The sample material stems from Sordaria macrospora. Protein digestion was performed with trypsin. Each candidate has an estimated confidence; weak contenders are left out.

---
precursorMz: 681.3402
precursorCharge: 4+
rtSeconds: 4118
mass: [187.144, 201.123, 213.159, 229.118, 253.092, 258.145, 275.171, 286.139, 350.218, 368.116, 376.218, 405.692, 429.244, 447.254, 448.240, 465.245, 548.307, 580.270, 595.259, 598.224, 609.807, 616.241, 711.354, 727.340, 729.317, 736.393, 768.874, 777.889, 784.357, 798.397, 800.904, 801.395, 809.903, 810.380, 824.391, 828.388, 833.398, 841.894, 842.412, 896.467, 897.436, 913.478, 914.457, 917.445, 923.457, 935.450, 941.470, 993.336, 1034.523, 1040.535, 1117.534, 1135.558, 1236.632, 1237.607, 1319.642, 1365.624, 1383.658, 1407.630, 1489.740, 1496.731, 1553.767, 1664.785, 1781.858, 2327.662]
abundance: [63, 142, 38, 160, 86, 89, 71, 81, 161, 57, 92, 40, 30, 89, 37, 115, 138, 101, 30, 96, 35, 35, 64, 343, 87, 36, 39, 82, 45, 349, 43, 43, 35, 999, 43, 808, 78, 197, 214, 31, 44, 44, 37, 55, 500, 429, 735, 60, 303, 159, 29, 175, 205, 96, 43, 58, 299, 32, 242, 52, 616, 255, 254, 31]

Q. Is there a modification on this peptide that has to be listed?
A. Yes. To report: deamidation on N5 and oxidation on M13.

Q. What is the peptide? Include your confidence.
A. VIHDN(deam)FTIVEGLM(ox)TTVHSYTATQK (99%)

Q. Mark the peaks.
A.
- 275.17: y2+ +QK
- 376.22: y3+ +T
- 447.25: y4+ +A
- 548.31: y5+ +T
- 711.35: y6+ +Y
- 798.40: y7+ +S
- 935.45: y8+ +H
- 1034.52: y9+ +V
- 1135.56: y10+ +T
- 1236.63: y11+ +T
- 1383.66: y12+ +M(ox)
- 1496.73: y13+ +L
- 1553.77: y14+ +G
- 841.89: y15++ +E
- 1781.86: y16+ +V
- 213.16: b2+ +VI
- 350.22: b3+ +H
- 465.25: b4+ +D
- 580.27: b5+ +N(deam)
- 727.34: b6+ +F
- 828.39: b7+ +T
- 941.47: b8+ +I
- 1040.54: b9+ +V
- 258.15: y2-NH3+
- 429.24: y4-H2O+
- 917.45: y8-H2O+
- 609.81: y11-H2O++
- 1365.62: y12-H2O+
- 768.87: y14-NH3++
- 1664.79: y15-H2O+
- 809.90: y15-CH4SO++
- 833.40: y15-NH3++
- 810.38: b7-H2O+
- 405.69: b7-H2O++
- 923.46: b8-H2O+
- 913.48: a8+
- 201.12: TV internal
- 229.12: VE internal
- 253.09: HD internal
- 286.14: VEG internal
- 368.12: HDN(deam) internal

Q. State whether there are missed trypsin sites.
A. None.

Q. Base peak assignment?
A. At m/z 810.380 the ion is b7-H2O+, which denotes the first 7 residues (VIHDNFT), charge 1+ after loss of water.

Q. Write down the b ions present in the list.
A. b2, b3, b4, b5, b6, b7, b8 and b9.

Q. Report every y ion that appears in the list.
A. y2, y3, y4, y5, y6, y7, y8, y9, y10, y11, y12, y13, y14, y15 and y16.